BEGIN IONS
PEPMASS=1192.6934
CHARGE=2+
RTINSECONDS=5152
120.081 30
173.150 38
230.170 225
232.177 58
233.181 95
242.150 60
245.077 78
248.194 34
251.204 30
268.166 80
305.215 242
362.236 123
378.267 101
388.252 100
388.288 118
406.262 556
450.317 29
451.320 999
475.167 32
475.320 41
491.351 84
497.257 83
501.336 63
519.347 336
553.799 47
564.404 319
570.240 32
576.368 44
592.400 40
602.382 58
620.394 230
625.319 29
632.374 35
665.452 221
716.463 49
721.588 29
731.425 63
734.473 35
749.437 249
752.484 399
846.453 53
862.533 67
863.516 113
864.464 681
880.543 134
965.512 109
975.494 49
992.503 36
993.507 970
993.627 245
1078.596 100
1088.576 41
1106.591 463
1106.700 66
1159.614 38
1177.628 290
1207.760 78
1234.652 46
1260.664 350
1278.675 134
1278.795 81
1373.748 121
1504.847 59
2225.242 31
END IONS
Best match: [TMTpro]-TLTEDEIATILQSTLK[TMTpro] (prob. 99%)
Modified residues: a TMTpro tag on the N-terminus and a TMTpro tag on K16; Formula: C93[13C]14H184N20[15N]4O35; Calculated monoisotopic mass: 2383.3707 Da; Cleavages seen: 15 of 15; Species: Rattus norvegicus; Precursor neutral mass: 2383.372 Da
Interpreted peaks: 242.150 is LQ internal, 245.077 is ED internal, 305.215 is tag ion, 378.267 is a1, 406.262 is b1, 451.320 is y1, 475.167 is TEDE internal, 491.351 is a2, 501.336 is b2-18, 519.347 is b2, 564.404 is y2, 592.400 is a3, 602.382 is b3-18, 620.394 is b3, 665.452 is y3, 731.425 is b4-18, 734.473 is y4-18, 749.437 is b4, 752.484 is y4, 846.453 is b5-18, 862.533 is y5-18, 863.516 is y5-17, 864.464 is b5, 880.543 is y5, 965.512 is a6, 975.494 is b6-18, 993.507 is b6, 993.627 is y6, 1078.596 is a7, 1088.576 is b7-18, 1106.591 is b7, 1159.614 is b8-18, 1177.628 is b8, 1207.760 is y8, 1260.664 is b9-18, 1278.675 is b9, 1278.795 is y9, 1373.748 is b10-18, 1504.847 is b11

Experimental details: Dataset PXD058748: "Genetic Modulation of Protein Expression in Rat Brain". The biological material was derived from Rattus norvegicus. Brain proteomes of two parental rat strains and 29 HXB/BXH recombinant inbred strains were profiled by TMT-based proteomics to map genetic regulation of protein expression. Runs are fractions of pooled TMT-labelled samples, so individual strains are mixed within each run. Sample details: material: whole brain. enzyme=trypsin. Spectra were acquired by HCD fragmentation; the instrument was Orbitrap Fusion.